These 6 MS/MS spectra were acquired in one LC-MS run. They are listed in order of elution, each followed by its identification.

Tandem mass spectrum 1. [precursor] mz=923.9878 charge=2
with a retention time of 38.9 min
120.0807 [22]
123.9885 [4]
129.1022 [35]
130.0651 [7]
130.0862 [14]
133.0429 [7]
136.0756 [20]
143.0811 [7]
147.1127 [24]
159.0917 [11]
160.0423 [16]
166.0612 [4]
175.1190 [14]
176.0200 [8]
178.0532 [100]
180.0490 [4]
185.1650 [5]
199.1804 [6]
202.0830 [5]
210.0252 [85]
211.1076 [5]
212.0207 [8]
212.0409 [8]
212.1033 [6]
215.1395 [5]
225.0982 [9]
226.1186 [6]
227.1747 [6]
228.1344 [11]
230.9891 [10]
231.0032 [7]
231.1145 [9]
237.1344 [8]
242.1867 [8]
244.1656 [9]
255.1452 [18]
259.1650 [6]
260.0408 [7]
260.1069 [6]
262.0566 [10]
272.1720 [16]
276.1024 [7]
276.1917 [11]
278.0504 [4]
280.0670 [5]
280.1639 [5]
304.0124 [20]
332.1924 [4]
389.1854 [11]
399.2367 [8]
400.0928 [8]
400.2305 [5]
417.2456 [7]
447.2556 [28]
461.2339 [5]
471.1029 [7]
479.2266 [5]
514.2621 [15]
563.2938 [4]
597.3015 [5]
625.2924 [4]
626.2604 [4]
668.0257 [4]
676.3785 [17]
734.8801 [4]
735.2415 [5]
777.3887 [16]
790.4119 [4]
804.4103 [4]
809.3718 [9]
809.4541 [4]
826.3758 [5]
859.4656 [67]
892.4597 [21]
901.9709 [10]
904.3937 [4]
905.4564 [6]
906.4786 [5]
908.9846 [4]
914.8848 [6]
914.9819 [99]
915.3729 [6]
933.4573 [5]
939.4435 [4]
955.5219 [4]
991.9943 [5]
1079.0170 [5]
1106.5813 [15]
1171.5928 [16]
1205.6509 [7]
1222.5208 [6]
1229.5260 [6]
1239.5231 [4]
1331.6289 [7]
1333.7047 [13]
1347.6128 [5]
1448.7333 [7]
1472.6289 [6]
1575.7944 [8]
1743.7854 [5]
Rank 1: ELRDQVTISEIYQPR (secure)
Explained intensity: 34%
Protein: NACHT, LRR and PYD domains-containing protein 4 (NLRP4, Q96MN2)
Position in protein: 286-300
Species: Homo sapiens
Annotated peaks: Imm-Y = 136.0756, y1 = 175.1190, a2 = 215.1395, y2-NH3 = 255.1452, y2 = 272.1720, int(YQP) = 389.1854, b3 = 399.2367, y3 = 400.2305, b4 = 514.2621, y4 = 563.2938, b5-NH3 = 625.2924, y5 = 676.3785, y14 2+ = 859.4656, y7 = 892.4597, p-H2O 2+ = 914.9819, b8 = 955.5219, y9 = 1106.5813, b10 = 1171.5928, y10 = 1205.6509, y11 = 1333.7047, y12 = 1448.7333, b13 = 1575.7944

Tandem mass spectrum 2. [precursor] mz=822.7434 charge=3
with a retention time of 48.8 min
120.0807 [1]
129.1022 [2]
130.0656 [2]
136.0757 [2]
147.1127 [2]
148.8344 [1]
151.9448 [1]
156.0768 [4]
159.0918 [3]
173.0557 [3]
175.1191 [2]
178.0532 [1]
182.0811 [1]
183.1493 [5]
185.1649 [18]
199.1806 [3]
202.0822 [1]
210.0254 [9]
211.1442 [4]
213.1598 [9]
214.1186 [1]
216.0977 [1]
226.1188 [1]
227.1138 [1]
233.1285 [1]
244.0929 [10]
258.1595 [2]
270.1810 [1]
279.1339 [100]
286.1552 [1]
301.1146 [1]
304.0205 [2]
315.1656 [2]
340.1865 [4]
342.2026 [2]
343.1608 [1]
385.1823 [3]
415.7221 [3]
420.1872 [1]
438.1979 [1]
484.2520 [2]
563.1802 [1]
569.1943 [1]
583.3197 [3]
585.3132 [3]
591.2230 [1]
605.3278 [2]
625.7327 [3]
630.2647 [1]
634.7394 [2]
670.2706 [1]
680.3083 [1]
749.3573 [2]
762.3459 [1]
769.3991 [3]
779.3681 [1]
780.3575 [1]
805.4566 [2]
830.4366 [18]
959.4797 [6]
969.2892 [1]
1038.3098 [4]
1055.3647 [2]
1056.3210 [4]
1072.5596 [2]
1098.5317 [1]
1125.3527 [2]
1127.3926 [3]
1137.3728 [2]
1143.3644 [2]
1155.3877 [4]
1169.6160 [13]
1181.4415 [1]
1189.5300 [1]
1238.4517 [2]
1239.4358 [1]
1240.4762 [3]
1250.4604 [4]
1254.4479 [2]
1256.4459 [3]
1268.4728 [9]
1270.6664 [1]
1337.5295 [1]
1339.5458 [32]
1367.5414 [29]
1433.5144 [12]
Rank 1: DGAVNGPSVVGDQTPIEPQTSIER (probable)
Explained intensity: 17%
Protein: Nuclear autoantigenic sperm protein (NASP, P49321)
Position in protein: 377-400
Species: Homo sapiens
Annotated peaks: b2 = 173.0557, y1 = 175.1191, a3 = 216.0977, b3 = 244.0929, a4 = 315.1656, b4 = 343.1608, y7 2+ = 415.7221, y10 2+ = 585.3132, y5 = 605.3278, b9-H2O = 779.3681, b9-NH3 = 780.3575, y7 = 830.4366, y8 = 959.4797, y9 = 1072.5596, y10 = 1169.6160, y11 = 1270.6664

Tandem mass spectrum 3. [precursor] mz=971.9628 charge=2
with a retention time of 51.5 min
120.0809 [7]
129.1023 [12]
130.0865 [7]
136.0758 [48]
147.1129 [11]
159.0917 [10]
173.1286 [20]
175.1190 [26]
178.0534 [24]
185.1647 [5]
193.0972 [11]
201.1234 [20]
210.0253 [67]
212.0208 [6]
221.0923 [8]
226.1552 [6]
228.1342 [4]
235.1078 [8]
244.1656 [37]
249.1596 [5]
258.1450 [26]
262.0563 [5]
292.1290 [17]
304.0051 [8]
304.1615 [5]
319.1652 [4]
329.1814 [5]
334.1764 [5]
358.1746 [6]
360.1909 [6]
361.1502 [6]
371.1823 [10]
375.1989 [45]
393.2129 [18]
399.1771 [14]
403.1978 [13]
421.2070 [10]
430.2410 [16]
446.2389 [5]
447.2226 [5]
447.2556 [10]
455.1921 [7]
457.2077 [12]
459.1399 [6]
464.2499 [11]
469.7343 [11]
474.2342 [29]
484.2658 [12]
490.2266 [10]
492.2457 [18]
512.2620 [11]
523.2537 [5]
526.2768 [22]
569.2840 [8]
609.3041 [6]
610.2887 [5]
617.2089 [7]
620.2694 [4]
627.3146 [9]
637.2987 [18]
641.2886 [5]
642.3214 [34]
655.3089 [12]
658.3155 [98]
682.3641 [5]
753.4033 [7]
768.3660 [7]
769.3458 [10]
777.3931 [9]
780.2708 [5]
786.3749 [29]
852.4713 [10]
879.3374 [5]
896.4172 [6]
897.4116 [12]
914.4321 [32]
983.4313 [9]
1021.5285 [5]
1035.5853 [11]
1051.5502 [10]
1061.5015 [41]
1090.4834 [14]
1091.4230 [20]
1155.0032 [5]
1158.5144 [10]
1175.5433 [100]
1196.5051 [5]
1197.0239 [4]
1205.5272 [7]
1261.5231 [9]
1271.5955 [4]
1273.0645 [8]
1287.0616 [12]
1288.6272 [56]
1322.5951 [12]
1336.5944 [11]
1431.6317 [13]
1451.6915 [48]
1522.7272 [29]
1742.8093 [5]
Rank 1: SLGYAYINFQQPADAER (probable)
Explained intensity: 59%
Protein: Polyadenylate-binding protein 1-like (PABPC1L, Q4VXU2)
Position in protein: 51-67
Species: Homo sapiens
Annotated peaks: Imm-F = 120.0809, Imm-Y = 136.0758, a2 = 173.1286, y1 = 175.1190, int(GY-CO) = 193.0972, b2 = 201.1234, int(GY) = 221.0923, int(IN) = 228.1342, int(YA) = 235.1078, b3 = 258.1450, int(GYA) = 292.1290, y2 = 304.1615, int(LGY) = 334.1764, y3-NH3 = 358.1746, y3 = 375.1989, a4 = 393.2129, b4-H2O = 403.1978, b4 = 421.2070, int(GYAY) = 455.1921, a5 = 464.2499, b5-H2O = 474.2342, y4 = 490.2266, b5 = 492.2457, a6 = 627.3146, b6-H2O = 637.2987, y6-NH3 = 641.2886, b6 = 655.3089, y6 = 658.3155, y7-H2O = 768.3660, y7-NH3 = 769.3458, y7 = 786.3749, y8-H2O = 896.4172, y8-NH3 = 897.4116, y8 = 914.4321, y9 = 1061.5015, y10-NH3 = 1158.5144, y10 = 1175.5433, y11-NH3 = 1271.5955, y11 = 1288.6272, y12 = 1451.6915, y13 = 1522.7272, y15 = 1742.8093

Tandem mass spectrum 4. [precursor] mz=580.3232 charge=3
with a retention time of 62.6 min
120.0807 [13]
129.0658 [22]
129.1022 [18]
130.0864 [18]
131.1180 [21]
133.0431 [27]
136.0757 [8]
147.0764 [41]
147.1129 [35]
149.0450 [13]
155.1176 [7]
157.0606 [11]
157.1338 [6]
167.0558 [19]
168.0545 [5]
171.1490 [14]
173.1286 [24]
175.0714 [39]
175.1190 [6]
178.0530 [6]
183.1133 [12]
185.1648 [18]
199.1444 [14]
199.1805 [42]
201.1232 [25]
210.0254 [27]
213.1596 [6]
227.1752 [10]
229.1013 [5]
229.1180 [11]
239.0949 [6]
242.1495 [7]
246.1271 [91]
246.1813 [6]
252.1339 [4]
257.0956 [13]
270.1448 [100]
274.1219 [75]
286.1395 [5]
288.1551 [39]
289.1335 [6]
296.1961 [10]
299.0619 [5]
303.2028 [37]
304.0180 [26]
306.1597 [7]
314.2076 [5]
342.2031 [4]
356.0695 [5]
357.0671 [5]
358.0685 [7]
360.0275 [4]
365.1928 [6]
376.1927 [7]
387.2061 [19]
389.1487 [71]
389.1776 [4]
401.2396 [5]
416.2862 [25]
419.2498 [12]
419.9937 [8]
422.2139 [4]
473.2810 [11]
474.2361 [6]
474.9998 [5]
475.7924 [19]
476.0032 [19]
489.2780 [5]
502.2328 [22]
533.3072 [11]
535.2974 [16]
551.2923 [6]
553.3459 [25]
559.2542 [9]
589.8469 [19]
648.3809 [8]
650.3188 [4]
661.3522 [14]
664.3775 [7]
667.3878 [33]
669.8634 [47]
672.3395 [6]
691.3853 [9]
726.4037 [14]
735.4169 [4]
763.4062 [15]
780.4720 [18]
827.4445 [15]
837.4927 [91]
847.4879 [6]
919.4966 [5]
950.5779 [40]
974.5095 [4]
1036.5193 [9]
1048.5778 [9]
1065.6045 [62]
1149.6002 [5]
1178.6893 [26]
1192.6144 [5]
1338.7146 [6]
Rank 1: SSLLC(+57.02)LDLGLNHIGVK (secure)
Explained intensity: 72%
Protein: NACHT, LRR and PYD domains-containing protein 2 (NLRP2, Q9NX02)
Position in protein: 925-940
Species: Homo sapiens
Annotated peaks: y1-H2O = 129.1022, y1-NH3 = 130.0864, Imm-C(cam) = 133.0431, a2 = 147.0764, y1 = 147.1129, b2-H2O = 157.0606, int(SL-CO) = 173.1286, b2 = 175.0714, int(SL-H2O) = 183.1133, int(LL-CO) = 199.1805, int(SL) = 201.1232, int(LL) = 227.1752, int(LD) = 229.1180, int(LC(+57.02)-CO) = 246.1271, y2 = 246.1813, b3-H2O = 270.1448, int(LC(+57.02)) = 274.1219, int(DLG) = 286.1395, b3 = 288.1551, int(SLL-H2O) = 296.1961, y3 = 303.2028, int(SLL) = 314.2076, int(LDL) = 342.2031, int(LNH) = 365.1928, int(LLC(+57.02)) = 387.2061, int(C(+57.02)LD) = 389.1487, b4 = 401.2396, y4 = 416.2862, y8 2+ = 419.2498, int(GLNH) = 422.2139, int(SLLC(+57.02)) = 474.2361, y9 2+ = 475.7924, int(LC(+57.02)LD) = 502.2328, y10 2+ = 533.3072, y5 = 553.3459, y11 2+ = 589.8469, y12-NH3 2+ = 661.3522, y6 = 667.3878, y12 2+ = 669.8634, y13 2+ = 726.4037, y7 = 780.4720, y8 = 837.4927, y9 = 950.5779, y10-NH3 = 1048.5778, y10 = 1065.6045, y11 = 1178.6893, y12 = 1338.7146
Looks chimeric with: WFYIASAFR, 2+, precursor 580.80. Ions: y1 = 175.1190, y5 = 551.2923, y6 = 664.3775, y7 = 827.4445, y8 = 974.5095

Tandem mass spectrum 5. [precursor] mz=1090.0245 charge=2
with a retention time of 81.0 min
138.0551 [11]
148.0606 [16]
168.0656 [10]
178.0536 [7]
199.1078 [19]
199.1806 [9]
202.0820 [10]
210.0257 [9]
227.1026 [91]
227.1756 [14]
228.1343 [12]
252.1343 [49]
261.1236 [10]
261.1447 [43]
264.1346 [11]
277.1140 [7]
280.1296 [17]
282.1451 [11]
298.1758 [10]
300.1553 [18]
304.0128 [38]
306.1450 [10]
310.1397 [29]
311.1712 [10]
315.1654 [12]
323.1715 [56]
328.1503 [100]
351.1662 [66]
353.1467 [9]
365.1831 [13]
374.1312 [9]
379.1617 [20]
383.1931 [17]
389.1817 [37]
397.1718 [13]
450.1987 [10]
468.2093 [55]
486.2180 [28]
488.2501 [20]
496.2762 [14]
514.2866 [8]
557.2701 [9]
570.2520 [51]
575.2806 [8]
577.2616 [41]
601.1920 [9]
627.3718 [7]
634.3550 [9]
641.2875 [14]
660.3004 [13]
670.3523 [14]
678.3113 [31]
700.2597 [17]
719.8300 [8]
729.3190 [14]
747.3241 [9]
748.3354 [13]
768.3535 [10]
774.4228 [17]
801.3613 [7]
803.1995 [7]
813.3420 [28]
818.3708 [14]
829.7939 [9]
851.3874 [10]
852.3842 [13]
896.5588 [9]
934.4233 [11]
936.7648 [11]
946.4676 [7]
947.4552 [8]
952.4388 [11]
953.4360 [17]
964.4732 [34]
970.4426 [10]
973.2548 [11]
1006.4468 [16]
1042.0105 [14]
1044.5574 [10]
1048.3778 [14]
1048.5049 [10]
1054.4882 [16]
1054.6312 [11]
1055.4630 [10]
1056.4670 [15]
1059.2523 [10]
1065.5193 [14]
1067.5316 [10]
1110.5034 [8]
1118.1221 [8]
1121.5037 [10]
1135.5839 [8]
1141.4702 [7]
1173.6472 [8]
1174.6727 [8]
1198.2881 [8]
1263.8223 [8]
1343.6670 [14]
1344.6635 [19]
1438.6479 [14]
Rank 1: (-17.03)-QPAAPETSAPVNSGDPTTTILE (probable)
Explained intensity: 24%
Protein: Y-box-binding protein 2 (YBX2, Q9Y2T7)
Position in protein: 343-364
Species: Homo sapiens
Annotated peaks: y1 = 148.0606, a3 = 252.1343, y2 = 261.1447, b3 = 280.1296, a4 = 323.1715, b4 = 351.1662, b6 = 577.2616, b7-H2O = 660.3004, b7 = 678.3113, b8-H2O = 747.3241, y7 = 774.4228, b9-H2O = 818.3708, y9 = 946.4676, y13 = 1343.6670, y13 13C = 1344.6635

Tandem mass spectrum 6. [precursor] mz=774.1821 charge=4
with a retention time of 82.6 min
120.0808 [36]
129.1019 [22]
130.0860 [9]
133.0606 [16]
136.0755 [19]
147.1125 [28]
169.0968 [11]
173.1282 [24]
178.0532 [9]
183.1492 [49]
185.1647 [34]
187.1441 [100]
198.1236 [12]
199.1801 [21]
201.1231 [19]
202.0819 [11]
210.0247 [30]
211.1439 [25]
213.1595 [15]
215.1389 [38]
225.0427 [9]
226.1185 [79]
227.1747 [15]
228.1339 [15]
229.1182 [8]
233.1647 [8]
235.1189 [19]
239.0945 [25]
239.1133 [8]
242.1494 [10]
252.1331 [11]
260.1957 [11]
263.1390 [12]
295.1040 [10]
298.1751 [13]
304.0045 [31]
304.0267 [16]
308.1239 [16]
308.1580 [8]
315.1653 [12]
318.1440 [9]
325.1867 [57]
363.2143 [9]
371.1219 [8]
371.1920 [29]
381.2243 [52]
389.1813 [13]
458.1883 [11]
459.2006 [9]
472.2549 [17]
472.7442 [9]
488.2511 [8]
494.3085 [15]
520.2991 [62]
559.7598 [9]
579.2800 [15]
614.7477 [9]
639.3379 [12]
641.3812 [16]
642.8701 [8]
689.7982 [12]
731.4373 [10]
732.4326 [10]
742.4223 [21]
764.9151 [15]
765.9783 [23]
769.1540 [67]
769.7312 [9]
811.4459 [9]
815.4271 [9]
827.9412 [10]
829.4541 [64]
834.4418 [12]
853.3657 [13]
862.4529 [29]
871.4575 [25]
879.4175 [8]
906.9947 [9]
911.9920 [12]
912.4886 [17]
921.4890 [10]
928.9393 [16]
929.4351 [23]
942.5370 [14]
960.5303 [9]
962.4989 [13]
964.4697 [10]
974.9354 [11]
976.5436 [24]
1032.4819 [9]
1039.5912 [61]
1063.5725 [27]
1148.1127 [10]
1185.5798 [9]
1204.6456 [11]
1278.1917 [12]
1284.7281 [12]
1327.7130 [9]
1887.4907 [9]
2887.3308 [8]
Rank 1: TLPQVFLTESLLRPSEGSVPLSTFLPHK (probable)
Explained intensity: 36%
Protein: F-box/WD repeat-containing protein 12 (FBXW12, Q6X9E4)
Position in protein: 255-282
Species: Homo sapiens
Annotated peaks: Imm-F = 120.0808, y1-H2O = 129.1019, y1-NH3 = 130.0860, y1 = 147.1125, a2 = 187.1441, b2 = 215.1389, int(PLS) = 298.1751, int(PQV) = 325.1867, y3-H2O = 363.2143, y3 = 381.2243, int(PSEGS) = 458.1883, int(PQVF) = 472.2549, y4 = 494.3085, y9 2+ = 520.2991, y5 = 641.3812, y6 = 742.4223, y7-H2O = 811.4459, y7 = 829.4541, y8 = 942.5370, y26 3+ = 960.5303, y9 = 1039.5912, y21 2+ = 1148.1127, y22 2+ = 1204.6456, y23 2+ = 1278.1917, y24 2+ = 1327.7130

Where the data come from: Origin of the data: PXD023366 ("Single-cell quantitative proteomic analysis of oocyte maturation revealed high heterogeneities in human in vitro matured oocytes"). The specimen is from Homo sapiens. The sample: material: oocyte (single cell); time: metaphase II; treatment: in vivo maturation. The proteins underwent trypsin digestion. Setup: Q Exactive HF, HCD.